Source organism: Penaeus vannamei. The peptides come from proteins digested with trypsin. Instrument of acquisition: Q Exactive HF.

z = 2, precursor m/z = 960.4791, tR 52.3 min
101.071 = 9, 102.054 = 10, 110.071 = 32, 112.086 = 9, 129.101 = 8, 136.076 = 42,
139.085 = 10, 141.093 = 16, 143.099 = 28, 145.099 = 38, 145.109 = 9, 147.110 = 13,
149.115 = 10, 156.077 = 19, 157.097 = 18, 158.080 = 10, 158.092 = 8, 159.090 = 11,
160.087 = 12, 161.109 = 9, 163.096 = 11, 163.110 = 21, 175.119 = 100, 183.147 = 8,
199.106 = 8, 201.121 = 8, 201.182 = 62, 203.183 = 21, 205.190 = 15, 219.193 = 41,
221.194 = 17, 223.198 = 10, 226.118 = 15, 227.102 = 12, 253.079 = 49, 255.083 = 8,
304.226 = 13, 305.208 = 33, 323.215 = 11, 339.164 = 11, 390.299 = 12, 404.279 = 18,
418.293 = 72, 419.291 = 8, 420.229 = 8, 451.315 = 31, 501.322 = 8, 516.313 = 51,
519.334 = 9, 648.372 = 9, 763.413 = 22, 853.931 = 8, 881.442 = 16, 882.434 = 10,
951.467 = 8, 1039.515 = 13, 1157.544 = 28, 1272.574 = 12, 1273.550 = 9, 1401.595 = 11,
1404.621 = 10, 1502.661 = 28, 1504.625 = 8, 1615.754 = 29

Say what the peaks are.
m/z 102.054: immonium E
m/z 112.086: immonium R-NH3
m/z 136.076: immonium Y
m/z 158.092: y1-NH3
m/z 175.119: y1
m/z 390.299: a1
m/z 418.293: b1
m/z 516.313: y4
m/z 763.413: b4
m/z 881.442: y7
m/z 951.467: precursor-H2O^2
m/z 1039.515: b6
m/z 1157.544: y9
m/z 1272.574: y10
m/z 1401.595: y11
m/z 1502.661: y12

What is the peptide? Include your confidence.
{"(itraq8)-LTEDFEYSDILDR": "99%"}

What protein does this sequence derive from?
Oxysterol-binding protein 1 (C7M84_021840, A0A423S8T5), residues 298 to 310.

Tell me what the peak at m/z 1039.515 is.
What appears at m/z 1039.515 is b6, namely the first 6 residues (LTEDFE), charge 1+.

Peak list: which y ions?
y1, y4, y7, y9, y10, y11 and y12.